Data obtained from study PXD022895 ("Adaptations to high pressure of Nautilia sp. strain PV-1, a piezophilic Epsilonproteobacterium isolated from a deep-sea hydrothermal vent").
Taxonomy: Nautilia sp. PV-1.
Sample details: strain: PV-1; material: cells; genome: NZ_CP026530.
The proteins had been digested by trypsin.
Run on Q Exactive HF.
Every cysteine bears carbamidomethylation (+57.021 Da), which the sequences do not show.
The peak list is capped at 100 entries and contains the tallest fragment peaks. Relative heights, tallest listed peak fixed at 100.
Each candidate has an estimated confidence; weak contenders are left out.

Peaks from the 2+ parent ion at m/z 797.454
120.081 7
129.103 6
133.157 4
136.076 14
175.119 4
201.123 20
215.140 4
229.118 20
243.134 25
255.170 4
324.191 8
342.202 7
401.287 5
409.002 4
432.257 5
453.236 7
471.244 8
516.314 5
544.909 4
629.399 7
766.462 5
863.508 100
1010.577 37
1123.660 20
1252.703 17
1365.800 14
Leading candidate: no peptide assigned